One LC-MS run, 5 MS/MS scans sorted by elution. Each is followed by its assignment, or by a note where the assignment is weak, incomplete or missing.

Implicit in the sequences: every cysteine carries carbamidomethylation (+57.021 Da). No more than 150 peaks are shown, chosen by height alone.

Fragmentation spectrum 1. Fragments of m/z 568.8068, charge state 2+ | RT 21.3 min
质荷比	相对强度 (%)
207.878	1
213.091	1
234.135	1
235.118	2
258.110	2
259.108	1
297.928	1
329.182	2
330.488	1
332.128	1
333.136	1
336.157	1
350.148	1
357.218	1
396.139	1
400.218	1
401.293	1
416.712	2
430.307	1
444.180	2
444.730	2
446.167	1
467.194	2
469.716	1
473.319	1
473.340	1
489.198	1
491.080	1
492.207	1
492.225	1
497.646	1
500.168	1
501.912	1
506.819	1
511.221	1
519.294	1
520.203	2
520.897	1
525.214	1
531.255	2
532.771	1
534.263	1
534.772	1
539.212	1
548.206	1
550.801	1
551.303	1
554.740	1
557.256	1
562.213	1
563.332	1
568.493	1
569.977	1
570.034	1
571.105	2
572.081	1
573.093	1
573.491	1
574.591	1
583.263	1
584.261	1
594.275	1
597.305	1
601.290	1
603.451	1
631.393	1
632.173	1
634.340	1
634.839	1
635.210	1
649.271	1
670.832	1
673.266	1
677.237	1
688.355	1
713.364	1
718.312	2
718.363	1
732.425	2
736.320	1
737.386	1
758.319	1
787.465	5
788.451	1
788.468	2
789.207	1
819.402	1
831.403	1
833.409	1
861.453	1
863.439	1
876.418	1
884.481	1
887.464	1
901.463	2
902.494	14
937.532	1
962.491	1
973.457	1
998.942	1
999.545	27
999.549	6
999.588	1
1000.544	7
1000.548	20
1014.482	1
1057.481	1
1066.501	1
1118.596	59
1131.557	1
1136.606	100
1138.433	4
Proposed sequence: HPDESVAILR (probable)
Protein: Flagellar M-ring protein (fliF, Q04954)
Residues the ladder does not order: E4-A7
Marked peaks:
y3: 401.293
y7: 787.465
y8: 902.494
y9: 999.545
b2: 235.118
b3: 350.148
b7: 736.320
b9: 962.491
y8-H2O: 884.481
b5-H2O: 548.206
b7-H2O: 718.312
b8-H2O: 831.403
precursor: 1136.606
y7 isotope: 788.468
y9 isotope: 1000.544

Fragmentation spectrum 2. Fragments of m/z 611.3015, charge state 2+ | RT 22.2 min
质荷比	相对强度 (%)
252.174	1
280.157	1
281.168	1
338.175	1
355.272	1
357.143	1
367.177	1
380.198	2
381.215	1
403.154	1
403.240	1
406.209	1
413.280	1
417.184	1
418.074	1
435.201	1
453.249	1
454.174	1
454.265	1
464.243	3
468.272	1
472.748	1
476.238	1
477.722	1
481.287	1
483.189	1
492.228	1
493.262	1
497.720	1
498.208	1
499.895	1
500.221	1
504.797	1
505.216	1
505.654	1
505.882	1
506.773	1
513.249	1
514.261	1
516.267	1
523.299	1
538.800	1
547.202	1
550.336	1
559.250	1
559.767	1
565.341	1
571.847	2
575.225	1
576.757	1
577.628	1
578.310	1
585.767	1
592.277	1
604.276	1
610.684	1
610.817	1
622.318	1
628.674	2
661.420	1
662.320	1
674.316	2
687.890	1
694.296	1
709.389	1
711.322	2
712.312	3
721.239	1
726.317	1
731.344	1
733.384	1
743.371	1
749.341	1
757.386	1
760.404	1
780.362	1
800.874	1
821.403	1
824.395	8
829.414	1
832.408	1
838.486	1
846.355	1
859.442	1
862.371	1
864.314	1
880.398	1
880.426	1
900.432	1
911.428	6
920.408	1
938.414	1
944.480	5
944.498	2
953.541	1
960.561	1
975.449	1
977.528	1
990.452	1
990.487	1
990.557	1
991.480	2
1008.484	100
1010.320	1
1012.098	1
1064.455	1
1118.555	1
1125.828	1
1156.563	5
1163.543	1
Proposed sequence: NVPSLTM[Oxidation]QGMK (likely); or NVPSLTMQGM[Oxidation]K (unlikely)
Positional isomers that this scan does not fully resolve.
Protein: Imidazolonepropionase related amidohydrolase (CCNA_02050, A0A0H3C824)
Marked peaks for the first candidate:
y6: 711.322
y7: 824.395
y8: 911.428
y9: 1008.484
y6-NH3: 694.296
y7-CH4SO: 760.404
y9-H2O: 990.487
b4-H2O: 380.198
internal-PSLTM[Oxidation]Q: 674.316

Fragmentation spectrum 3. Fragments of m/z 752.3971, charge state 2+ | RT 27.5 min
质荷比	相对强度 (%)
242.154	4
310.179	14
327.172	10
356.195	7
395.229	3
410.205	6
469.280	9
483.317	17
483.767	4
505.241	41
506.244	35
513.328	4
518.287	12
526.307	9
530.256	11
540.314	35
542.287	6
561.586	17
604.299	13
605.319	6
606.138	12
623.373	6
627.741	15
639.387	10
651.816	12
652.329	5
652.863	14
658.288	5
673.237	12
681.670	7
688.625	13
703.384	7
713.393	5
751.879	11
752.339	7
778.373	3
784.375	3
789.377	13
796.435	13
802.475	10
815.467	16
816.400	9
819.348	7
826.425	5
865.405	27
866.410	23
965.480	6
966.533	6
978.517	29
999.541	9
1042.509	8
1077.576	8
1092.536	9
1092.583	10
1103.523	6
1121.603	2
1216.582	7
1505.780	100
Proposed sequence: AIQNLVSSSVPNM[Oxidation]K (probable)
Protein: Flagellar M-ring protein (fliF, Q04954)
Residues the ladder does not order: A1-L5, S8-V10, P11-K14
Marked peaks:
y4: 505.241
y7: 778.373
y8: 865.405
b5: 540.314
b6: 639.387
b10: 999.541
y12-NH3++: 651.816
b4-NH3: 410.205
y8 isotope: 866.410

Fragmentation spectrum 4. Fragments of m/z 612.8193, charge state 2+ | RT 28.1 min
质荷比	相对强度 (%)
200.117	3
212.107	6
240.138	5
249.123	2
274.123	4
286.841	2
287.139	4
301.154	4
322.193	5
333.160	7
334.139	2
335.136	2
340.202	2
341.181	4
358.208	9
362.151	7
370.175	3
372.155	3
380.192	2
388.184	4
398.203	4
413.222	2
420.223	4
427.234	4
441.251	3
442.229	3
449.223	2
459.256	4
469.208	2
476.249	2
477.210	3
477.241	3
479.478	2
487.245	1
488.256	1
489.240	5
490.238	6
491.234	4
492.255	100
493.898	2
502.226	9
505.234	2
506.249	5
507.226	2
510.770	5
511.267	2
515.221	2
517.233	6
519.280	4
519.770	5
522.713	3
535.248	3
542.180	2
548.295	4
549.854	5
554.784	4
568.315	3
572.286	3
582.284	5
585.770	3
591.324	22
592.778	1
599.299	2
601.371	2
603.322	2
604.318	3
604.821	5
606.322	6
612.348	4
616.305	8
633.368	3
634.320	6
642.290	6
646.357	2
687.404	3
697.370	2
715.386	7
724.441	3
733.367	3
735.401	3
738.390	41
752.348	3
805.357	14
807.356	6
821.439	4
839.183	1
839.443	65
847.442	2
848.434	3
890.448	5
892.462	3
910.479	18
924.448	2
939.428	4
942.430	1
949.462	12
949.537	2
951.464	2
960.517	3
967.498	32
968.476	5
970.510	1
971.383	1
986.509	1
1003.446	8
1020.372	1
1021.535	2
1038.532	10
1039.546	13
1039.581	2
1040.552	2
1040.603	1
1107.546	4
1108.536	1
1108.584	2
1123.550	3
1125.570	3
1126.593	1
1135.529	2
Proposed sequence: VSAGATFVPGYR (confident)
Protein: Putative outer membrane protein CC_0351 (CC_0351, Q9AB80)
Residues the ladder does not order: P9-R12
Marked peaks:
y4: 492.255
y5: 591.324
y6: 738.390
y7: 839.443
y7++: 420.223
y8: 910.479
y9: 967.498
y10: 1038.532
y10++: 519.770
y11: 1125.570
b6: 487.245
b7: 634.320
y7-H2O: 821.439
y8-H2O: 892.462
y10-H2O++: 510.770
y11-H2O: 1107.546
b3-H2O: 240.138
b7-H2O: 616.305
b8-H2O: 715.386
a6: 459.256
a7: 606.322
internal-TF: 249.123
y10-H2O++ isotope: 511.267

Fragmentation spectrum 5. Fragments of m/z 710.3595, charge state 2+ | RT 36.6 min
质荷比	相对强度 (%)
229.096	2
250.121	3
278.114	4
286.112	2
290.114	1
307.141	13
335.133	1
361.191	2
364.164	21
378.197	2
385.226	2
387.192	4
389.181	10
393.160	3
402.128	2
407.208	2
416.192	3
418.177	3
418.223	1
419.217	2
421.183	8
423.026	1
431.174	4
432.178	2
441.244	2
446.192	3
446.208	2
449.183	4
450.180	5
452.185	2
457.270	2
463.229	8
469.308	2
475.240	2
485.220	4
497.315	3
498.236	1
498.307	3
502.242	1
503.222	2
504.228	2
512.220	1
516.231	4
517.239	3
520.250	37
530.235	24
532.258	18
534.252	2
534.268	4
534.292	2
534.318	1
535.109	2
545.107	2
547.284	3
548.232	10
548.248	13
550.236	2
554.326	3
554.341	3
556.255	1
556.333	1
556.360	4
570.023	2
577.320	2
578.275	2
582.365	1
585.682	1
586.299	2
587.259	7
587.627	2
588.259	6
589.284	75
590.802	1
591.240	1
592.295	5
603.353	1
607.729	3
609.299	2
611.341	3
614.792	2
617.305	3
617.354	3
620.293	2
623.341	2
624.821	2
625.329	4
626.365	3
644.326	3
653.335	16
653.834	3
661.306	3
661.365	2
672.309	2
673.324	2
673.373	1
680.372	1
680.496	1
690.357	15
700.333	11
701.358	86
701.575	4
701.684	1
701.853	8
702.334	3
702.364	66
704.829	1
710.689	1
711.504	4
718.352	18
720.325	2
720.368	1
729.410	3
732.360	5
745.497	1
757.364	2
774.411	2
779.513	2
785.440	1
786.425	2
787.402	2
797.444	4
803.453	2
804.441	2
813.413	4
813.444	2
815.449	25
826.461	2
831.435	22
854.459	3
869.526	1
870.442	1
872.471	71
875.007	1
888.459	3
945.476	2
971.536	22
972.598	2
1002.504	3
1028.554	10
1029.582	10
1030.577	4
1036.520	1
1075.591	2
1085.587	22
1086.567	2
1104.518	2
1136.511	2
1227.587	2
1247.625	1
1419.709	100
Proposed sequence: GGGYGGVGLIGGGGWR (confident)
Protein: Articulin (CCNA_00711, A0A0H3C5D9)
Residues the ladder does not order: W15-R16
Marked peaks:
y2: 361.191
y3: 418.223
y4: 475.240
y5: 532.258
y6: 589.284
y8: 815.449
y9: 872.471
y10: 971.536
y11: 1028.554
y12: 1085.587
y13++: 624.821
y14++: 653.335
b4: 335.133
b6: 449.183
b7: 548.248
b9: 718.352
b10: 831.435
b11: 888.459
b12: 945.476
b13: 1002.504
y15-NH3++: 673.324
b6-H2O: 431.174
b7-H2O: 530.235
b8-H2O: 587.259
b9-H2O: 700.333
b10-H2O: 813.413
b11-H2O: 870.442
b15-H2O: 1227.587
a4: 307.141
a6: 421.183
a7: 520.250
a9: 690.357
precursor-H2O++: 701.358
precursor: 1419.709
internal-GGY: 278.114
b6-H2O isotope: 432.178
y14++ isotope: 653.834

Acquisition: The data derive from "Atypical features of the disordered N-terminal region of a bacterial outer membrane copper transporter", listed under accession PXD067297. Sample organism: Caulobacter vibrioides NA1000. The sample: strain: NA1000; medium: PYE. The protease here was trypsin. The mass spectrometer used for acquisition was timsTOF Pro.